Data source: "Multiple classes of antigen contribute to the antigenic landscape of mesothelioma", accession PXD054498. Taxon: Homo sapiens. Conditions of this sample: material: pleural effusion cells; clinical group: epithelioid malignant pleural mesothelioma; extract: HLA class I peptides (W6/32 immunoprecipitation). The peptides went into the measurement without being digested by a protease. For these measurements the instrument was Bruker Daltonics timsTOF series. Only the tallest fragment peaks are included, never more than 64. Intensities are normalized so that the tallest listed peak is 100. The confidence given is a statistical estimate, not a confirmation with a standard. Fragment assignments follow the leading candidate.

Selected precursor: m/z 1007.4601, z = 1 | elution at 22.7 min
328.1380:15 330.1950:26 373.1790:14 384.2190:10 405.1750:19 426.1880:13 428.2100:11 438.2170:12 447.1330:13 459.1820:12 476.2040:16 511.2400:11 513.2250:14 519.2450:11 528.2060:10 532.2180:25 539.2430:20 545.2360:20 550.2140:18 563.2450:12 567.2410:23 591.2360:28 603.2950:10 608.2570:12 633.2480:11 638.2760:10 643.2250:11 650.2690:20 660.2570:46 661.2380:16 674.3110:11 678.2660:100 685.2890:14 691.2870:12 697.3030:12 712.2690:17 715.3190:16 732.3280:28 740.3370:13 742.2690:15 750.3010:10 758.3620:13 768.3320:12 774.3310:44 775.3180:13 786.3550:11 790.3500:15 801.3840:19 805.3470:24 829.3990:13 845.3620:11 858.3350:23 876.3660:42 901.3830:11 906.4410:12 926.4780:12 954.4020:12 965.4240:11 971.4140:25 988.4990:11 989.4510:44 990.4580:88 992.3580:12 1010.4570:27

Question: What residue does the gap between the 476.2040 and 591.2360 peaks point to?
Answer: The residue mass of aspartate (D) is 115.0269, which matches the gap of 115.0320.

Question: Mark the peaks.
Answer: 330.1950 (y3 +PTL), 603.2950 (y6 +ADS), 732.3280 (y7 +E), 405.1750 (b3 +FQE), 476.2040 (b4 +A), 591.2360 (b5 +D), 678.2660 (b6 +S), 775.3180 (b7 +P), 876.3660 (b8 +T), 459.1820 (b4-NH3), 660.2570 (b6-H2O), 661.2380 (b6-NH3), 858.3350 (b8-H2O), 563.2450 (a5), 650.2690 (a6), 989.4510 (prec-H2O), 990.4580 (prec-NH3)

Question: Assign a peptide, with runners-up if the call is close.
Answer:
- FQEADSPTL	99%

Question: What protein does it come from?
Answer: Integrin beta-7 (ITGB7, P26010), residues 790 to 798.

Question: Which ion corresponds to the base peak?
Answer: The peak at m/z 678.2660 comes from b6, that is, the first 6 residues (FQEADS), charge 1+.

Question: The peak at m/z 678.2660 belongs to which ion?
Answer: m/z 678.2660 is labelled b6, which refers to the first 6 residues (FQEADS), charge 1+.